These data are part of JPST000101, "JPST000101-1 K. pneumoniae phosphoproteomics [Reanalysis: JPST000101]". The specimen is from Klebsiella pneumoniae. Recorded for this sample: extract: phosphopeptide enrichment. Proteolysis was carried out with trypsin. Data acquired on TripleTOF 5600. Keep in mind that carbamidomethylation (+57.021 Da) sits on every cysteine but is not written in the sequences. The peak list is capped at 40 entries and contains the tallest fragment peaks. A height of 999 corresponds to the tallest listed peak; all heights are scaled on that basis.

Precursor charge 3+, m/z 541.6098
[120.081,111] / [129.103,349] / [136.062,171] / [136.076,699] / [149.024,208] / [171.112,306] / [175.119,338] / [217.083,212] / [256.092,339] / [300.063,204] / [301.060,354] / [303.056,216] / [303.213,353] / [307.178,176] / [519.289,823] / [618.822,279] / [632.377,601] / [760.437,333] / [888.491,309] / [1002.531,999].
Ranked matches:
#1 IGSEAYNQQLSEKR | high, 99%
Precursor mass error: +1.0 ppm; Intensity explained: 71%; Bond coverage: 9 of 13; Observed mass: 1621.808 Da
Assigned peaks: 175.119 y1, 303.213 y2, 519.289 y4, 632.377 y5, 760.437 y6, 888.491 y7, 1002.531 y8, 618.822 y10++, 171.112 b2, 217.083 int. SE, 136.076 Imm-Y